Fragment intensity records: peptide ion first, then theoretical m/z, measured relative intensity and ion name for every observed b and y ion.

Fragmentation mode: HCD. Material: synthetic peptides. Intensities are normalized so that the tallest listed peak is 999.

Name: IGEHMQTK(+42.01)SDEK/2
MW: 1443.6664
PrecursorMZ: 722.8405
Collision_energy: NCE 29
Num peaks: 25
147.113 210 y1+
171.113 60 b2+
276.155 500 y2+
300.155 40 b3+
391.182 110 y3+
437.214 300 b4+
478.214 270 y4+
568.255 310 b5+
573.266 999 y9++
585.266 120 b10++
637.788 190 y10++
648.320 160 y5+
649.788 30 b11++
666.298 749 y11++
696.313 230 b6+
749.368 310 y6+
797.361 110 b7+
877.426 350 y7+
967.467 200 b8+
1008.467 729 y8+
1054.499 70 b9+
1145.526 130 y9+
1169.526 529 b10+
1274.568 30 y10+
1298.568 190 b11+

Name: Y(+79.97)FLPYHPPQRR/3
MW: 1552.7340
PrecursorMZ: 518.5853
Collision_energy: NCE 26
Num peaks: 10
175.119 10 y1+
327.196 30 y5++
391.105 170 b2+
395.725 20 y6++
477.257 20 y7++
504.189 20 b3+
525.783 999 y8++
582.325 210 y9++
653.384 20 y5+
655.859 20 y10++

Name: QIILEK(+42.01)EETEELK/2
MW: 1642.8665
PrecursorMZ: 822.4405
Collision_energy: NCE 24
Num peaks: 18
147.113 110 y1+
242.150 999 b2+
260.197 240 y2+
355.234 599 b3+
389.239 90 y3+
468.318 100 b4+
518.282 70 y4+
524.264 100 y8++
619.330 140 y5+
645.327 350 y10++
701.869 140 y11++
748.372 260 y6+
767.466 80 b6+
877.415 559 y7+
1047.521 939 y8+
1176.563 809 y9+
1289.647 999 y10+
1402.731 759 y11+

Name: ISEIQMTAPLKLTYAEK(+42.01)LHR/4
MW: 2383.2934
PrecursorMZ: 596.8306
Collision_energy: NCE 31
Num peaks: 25
175.119 200 y1+
201.123 330 b2+
330.166 300 b3+
398.227 40 y6++
425.262 150 y3+
443.250 40 b4+
479.759 50 y7++
504.296 260 y12+++
527.975 50 y13+++
586.825 70 y9++
595.367 170 y4+
605.338 170 y15+++
650.872 240 y10++
724.410 220 y5+
755.941 999 y12++
791.459 480 y13++
795.447 410 y6+
841.983 659 y14++
907.503 899 y15++
958.510 320 y7+
971.533 440 y16++
1028.075 140 y17++
1059.558 390 y8+
1172.642 330 y9+
1510.874 30 y12+

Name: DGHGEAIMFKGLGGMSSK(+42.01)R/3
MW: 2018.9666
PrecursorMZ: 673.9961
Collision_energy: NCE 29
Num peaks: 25
175.119 60 y1+
310.115 280 b3+
367.136 50 b4+
496.179 140 b5+
519.289 130 y4+
531.790 240 y10++
567.216 210 b6+
572.266 310 b11++
605.324 130 y11++
628.808 110 b12++
650.329 110 y5+
657.319 40 b13++
670.844 150 y12++
680.300 350 b7+
707.350 230 y6+
727.386 50 y13++
762.905 180 y14++
764.372 989 y7+
811.340 390 b8+
827.426 40 y15++
855.937 679 y16++
877.456 220 y8+
934.477 999 y9+
958.409 330 b9+
1062.572 130 y10+

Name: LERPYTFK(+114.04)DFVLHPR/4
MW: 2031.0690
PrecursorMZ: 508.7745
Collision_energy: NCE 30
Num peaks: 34
175.119 160 y1+
200.121 30 b3++
205.119 150 y3++
243.134 160 b2+
261.661 110 y4++
272.172 999 y2+
311.195 70 y5++
330.179 30 b5++
375.877 30 y8+++
380.703 130 b6++
384.729 130 y6++
399.235 180 b3+
409.231 779 y3+
424.900 210 y9+++
442.243 220 y7++
454.237 70 b7++
458.582 50 y10+++
504.261 300 b11+++
522.315 989 y4+
563.312 450 y8++
575.306 30 b8++
597.321 320 y13+++
621.383 300 y5+
632.820 40 b9++
636.846 300 y9++
640.336 689 y14+++
659.351 360 b5+
687.370 110 y10++
755.888 70 b11++
760.399 410 b6+
768.452 270 y6+
817.428 70 y12++
883.478 380 y7+
907.467 180 b7+

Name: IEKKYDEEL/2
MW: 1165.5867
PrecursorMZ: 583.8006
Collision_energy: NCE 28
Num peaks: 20
132.102 300 y1+
243.134 899 b2+
261.145 90 y2+
371.229 20 b3+
389.211 80 b6++
390.187 50 y3+
453.732 120 b7++
462.737 220 y7++
499.324 70 b4+
505.214 10 y4+
518.253 999 b8++
527.259 490 y8++
662.387 100 b5+
668.277 30 y5+
777.414 190 b6+
796.372 250 y6+
906.457 390 b7+
924.467 909 y7+
1035.499 420 b8+
1053.510 470 y8+

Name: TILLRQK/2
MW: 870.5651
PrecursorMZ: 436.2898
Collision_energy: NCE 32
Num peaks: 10
147.113 10 y1+
215.139 200 b2+
328.223 10 b3+
329.224 110 y5++
385.766 50 y6++
431.272 50 y3+
544.357 260 y4+
597.408 20 b5+
657.441 999 y5+
770.525 30 y6+

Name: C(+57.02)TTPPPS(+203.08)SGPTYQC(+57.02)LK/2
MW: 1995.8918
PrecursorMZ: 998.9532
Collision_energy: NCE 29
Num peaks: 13
147.113 40 y1+
260.197 40 y2+
262.086 270 b2+
363.133 260 b3+
420.228 60 y3+
548.286 100 y4+
769.364 110 y12++
817.890 999 y13++
966.471 180 y8+
1053.503 100 y9+
1440.667 40 y11+
1537.720 40 y12+
1634.773 60 y13+

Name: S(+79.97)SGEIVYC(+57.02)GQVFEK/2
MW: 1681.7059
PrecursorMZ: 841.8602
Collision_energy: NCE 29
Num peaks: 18
147.113 60 y1+
255.038 40 b2+
276.155 50 y2+
312.059 20 b3+
423.224 160 y3+
441.102 220 b4+
515.737 30 y8++
522.292 80 y4+
554.186 70 b5+
565.271 20 y9++
650.351 30 y5+
686.334 40 y11++
707.372 210 y6+
867.403 350 y7+
1030.466 999 y8+
1129.535 759 y9+
1242.619 290 y10+
1371.661 130 y11+